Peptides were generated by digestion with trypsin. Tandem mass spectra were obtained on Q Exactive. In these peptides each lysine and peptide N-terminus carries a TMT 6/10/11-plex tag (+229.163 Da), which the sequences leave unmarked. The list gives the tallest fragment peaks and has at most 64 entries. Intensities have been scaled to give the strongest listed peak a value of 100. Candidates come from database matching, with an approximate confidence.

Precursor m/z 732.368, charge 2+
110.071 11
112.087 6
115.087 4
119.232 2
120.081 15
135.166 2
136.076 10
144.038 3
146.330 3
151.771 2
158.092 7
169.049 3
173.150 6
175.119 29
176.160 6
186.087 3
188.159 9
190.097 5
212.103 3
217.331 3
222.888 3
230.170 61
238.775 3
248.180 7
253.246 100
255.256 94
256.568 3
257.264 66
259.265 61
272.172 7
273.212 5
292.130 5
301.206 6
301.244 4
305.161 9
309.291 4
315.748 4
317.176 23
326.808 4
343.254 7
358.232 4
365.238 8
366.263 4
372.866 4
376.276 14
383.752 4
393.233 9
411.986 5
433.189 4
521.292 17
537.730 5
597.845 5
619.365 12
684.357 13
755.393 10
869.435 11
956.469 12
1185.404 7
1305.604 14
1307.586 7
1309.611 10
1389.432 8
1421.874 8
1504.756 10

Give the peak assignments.
y1 +R at 175.119 | b1 +Y at 393.233 | b2 +Q at 521.292 | b3 +Y at 684.357 | b4 +A at 755.393 | b5 +N at 869.435 | b6 +S at 956.469 | y1-17 at 158.092 | y2-17 at 305.161 | a1 at 365.238 | Imm-R-17 at 112.087 | Imm-F at 120.081 | Imm-Y at 136.076 | tag ion at 230.170

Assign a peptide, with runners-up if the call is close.
YQYANSWFR
Confidence in the match: 99%

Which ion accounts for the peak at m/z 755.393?
The ion at m/z 755.393 is b4, corresponding to the first 4 residues (YQYA), charge 1+.

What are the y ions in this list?
y1.

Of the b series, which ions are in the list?
b1, b2, b3, b4, b5 and b6.